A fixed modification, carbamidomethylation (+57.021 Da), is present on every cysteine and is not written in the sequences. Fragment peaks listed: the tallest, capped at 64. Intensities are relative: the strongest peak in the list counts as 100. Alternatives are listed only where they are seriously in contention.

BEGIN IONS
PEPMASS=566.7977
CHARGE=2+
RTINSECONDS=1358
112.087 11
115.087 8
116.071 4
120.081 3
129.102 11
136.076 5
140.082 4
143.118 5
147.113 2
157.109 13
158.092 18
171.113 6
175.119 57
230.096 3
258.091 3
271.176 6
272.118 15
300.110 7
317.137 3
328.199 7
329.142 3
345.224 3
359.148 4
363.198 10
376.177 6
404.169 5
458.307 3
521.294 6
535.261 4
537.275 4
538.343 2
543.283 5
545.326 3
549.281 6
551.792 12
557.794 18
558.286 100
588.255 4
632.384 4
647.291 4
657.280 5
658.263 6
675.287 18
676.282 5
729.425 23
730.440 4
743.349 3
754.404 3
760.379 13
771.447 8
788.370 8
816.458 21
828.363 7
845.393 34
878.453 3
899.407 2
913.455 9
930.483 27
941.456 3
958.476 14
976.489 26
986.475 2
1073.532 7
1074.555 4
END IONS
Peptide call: RCSPSSLGLR [0.99]
Calculated monoisotopic mass: 1131.5819 Da
Matched intensity: 74%
Observed mass: 1131.581 Da
Stretches of unproven order: P4-S5
Assignments:
112.09: imm(R-NH3)
143.12: int(LG-CO)
157.11: y_1-H2O
158.09: y_1-NH3
171.11: int(LG)
175.12: y_1
271.18: y_2-NH3
300.11: b_2-NH3
317.14: b_2
328.20: y_3-NH3
329.14: b_6-H2O++
345.22: y_3
376.18: a_3
404.17: b_3
458.31: y_4
557.79: parent-H2O++
558.29: parent-NH3++
588.26: b_5
647.29: a_6
657.28: b_6-H2O
658.26: b_6-NH3
675.29: b_6
729.43: y_7
760.38: a_7
788.37: b_7
816.46: y_8
828.36: b_8-NH3
845.39: b_8
930.48: a_9
941.46: b_9-NH3
958.48: b_9
976.49: y_9

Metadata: Sample conditions: run type: standard. Dissociation method: HCD. No biological sample was used; the peptides were synthesised.